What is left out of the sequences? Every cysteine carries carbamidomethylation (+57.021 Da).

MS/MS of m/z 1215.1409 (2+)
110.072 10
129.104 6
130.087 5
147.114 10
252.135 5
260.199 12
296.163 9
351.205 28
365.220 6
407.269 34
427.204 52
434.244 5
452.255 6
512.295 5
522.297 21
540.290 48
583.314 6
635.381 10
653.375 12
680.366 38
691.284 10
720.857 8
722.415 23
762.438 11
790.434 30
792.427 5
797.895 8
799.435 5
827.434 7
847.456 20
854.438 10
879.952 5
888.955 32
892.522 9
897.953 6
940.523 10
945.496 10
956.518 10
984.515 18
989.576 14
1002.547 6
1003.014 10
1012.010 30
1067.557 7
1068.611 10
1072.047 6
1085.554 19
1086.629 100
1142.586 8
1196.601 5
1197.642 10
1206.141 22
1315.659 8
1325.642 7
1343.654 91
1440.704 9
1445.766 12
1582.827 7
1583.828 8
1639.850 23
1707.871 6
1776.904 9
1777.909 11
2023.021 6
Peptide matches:
1. (-17.03)-QALMLLHGHTEEPPGLSLDFLK - near certain
Modified residues: cyclisation to pyroglutamate on the N-terminus; Elemental formula: C111H173N27O32S; Calculated mass: 2428.2461 Da; Protein: 5-hydroxytryptamine receptor 2C (HTR2C, P28335); Species: Homo sapiens; Observed mass: 2428.267 Da; Stretches of unproven order: Q1-L3, T10-E12
Labelled peaks:
110.072 10 H immonium
129.104 6 y1-H2O
130.087 5 y1-NH3
147.114 10 y1
252.135 5 int PPG
260.199 12 y2
296.163 9 b3
351.205 28 none
365.220 6 int PPGL
407.269 34 y3
427.204 52 b4
434.244 5 none
452.255 6 int PPGLS
512.295 5 a5
522.297 21 y4
540.290 48 b5
583.314 6 int PGLSLD
635.381 10 y5
653.375 12 b6
680.366 38 none
691.284 10 none
720.857 8 b13²⁺
722.415 23 y6
762.438 11 a7
790.434 30 b7
792.427 5 none
797.895 8 b15²⁺
799.435 5 none
827.434 7 none
847.456 20 b8
854.438 10 b16²⁺
879.952 5 y16-H2O²⁺
888.955 32 y16²⁺
892.522 9 y8
897.953 6 b17²⁺
940.523 10 none
945.496 10 y17²⁺
956.518 10 a9
984.515 18 b9
989.576 14 y9
1002.547 6 none
1003.014 10 b19-H2O²⁺
1012.010 30 b19²⁺
1067.557 7 y19²⁺
1068.611 10 y10-H2O
1072.047 6 none
1085.554 19 none
1086.629 100 y10
1142.586 8 none
1196.601 5 b11-H2O
1197.642 10 none
1206.141 22 parent-H2O²⁺
1315.659 8 a12
1325.642 7 b12-H2O
1343.654 91 b12
1440.704 9 b13
1445.766 12 y13
1582.827 7 y14
1583.828 8 y14 iso1
1639.850 23 y15
1707.871 6 b16
1776.904 9 y16
1777.909 11 y16 iso1
2023.021 6 b19

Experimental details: Sampled organism(s): Homo sapiens. Proteolysis: trypsin. The data were collected using HCD fragmentation.